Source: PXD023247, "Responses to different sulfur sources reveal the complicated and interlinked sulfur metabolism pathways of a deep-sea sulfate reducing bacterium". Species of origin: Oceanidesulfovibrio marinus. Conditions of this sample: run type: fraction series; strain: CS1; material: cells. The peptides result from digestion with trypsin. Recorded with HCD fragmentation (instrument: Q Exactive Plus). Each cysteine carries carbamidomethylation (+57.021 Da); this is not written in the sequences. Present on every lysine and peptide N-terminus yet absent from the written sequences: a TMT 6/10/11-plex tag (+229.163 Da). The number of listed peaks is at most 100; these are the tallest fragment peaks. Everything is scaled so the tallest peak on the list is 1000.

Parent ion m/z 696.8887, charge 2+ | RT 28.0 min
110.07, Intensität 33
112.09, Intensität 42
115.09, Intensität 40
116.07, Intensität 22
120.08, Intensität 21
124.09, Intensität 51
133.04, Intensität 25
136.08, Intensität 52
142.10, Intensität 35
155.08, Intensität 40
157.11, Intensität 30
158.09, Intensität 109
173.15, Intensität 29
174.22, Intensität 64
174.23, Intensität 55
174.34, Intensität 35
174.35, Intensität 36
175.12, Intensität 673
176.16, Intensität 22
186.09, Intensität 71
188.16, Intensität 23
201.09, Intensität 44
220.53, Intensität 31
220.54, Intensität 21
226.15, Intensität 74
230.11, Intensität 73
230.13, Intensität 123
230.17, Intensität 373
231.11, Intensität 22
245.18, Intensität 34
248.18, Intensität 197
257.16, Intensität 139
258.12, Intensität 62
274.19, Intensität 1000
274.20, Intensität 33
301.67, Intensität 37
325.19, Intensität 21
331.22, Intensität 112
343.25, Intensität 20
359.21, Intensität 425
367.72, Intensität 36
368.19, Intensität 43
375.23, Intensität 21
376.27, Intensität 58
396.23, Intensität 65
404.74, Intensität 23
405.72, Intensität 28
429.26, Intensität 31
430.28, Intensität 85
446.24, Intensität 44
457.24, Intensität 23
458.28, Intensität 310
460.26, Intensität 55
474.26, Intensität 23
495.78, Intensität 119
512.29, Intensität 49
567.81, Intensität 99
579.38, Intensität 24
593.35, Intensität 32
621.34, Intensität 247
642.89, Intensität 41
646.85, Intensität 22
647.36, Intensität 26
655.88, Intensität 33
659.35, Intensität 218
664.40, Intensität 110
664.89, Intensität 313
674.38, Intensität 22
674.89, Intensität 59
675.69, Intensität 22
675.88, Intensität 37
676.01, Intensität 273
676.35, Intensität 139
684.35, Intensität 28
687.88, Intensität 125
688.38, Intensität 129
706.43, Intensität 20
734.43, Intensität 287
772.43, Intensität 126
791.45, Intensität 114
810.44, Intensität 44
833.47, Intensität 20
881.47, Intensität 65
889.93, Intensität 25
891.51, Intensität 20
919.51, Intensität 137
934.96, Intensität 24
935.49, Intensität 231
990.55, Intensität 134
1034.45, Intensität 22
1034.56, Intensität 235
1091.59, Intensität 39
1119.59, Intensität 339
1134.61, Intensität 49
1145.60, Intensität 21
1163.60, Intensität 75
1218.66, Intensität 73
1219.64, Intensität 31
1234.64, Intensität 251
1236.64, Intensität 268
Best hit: EVYLGQAEVR
Match confidence: 99%
Mods: only the fixed ones | Molecular formula: C59[13C]4H102N15[15N]O19 | Share of listed intensity explained: 60% | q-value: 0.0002 | Source protein: Translation initiation factor IF-2 (infB, A0A6P1ZGM7) | Protein positions: 878-887 | Observed mass: 1391.763 Da | Residues the ladder does not order: none
Fragment matches: 175.12 [y1], 274.19 [y2], 474.26 [y4], 301.67 [y5++], 659.35 [y6], 772.43 [y7], 935.49 [y8], 1034.56 [y9], 359.21 [b1], 458.28 [b2], 621.34 [b3], 734.43 [b4], 791.45 [b5], 919.51 [b6], 990.55 [b7], 1119.59 [b8], 1218.66 [b9], 157.11 [y1-H2O], 158.09 [y1-NH3], 257.16 [y2-NH3], 457.24 [y4-NH3], 331.22 [a1], 430.28 [a2], 593.35 [a3], 706.43 [a4], 891.51 [a6], 1091.59 [a8], 687.88 [p-H2O++], 186.09 [GQ internal], 201.09 [AE internal], 112.09 [Imm-R-NH3], 136.08 [Imm-Y], 230.17 [cleaved tag], 688.38 [p-H2O++ M+1]